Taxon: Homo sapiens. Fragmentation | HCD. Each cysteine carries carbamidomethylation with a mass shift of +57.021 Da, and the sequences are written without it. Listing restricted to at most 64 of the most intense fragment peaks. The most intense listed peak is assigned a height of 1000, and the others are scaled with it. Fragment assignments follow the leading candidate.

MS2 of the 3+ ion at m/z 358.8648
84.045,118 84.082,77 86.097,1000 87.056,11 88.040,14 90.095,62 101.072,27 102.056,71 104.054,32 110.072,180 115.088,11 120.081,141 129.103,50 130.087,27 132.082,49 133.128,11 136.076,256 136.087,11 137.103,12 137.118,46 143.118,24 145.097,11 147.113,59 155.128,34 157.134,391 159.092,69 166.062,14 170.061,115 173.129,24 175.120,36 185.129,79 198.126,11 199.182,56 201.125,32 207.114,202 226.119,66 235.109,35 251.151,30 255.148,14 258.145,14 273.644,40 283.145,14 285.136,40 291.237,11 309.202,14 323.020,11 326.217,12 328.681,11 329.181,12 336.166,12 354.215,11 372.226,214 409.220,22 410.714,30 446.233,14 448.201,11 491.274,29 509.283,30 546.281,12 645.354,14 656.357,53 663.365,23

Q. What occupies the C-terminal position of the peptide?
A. K, that is, lysine.

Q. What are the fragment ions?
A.
- y1 +K, 147.113
- y3 +PQ, 372.226
- y4 +H, 509.283
- y4(2+), 255.148
- y5 +F, 656.357
- y5(2+), 328.681
- b2 +AI, 185.129
- y1-H2O, 129.103
- y1-NH3, 130.087
- y2-NH3, 258.145
- y3-H2O, 354.215
- y4-H2O, 491.274
- a2, 157.134
- int(PQ-CO), 198.126
- int(AY-CO), 207.114
- int(PQ), 226.119
- int(AY), 235.109
- int(FH), 285.136
- int(YFH), 448.201
- imm(Q-NH3), 84.045
- imm(K-NH3), 84.082
- imm(L/I), 86.097
- imm(Q), 101.072
- imm(H), 110.072
- imm(F), 120.081
- imm(Y), 136.076

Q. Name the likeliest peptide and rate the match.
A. AIAYFHPQK (0.98)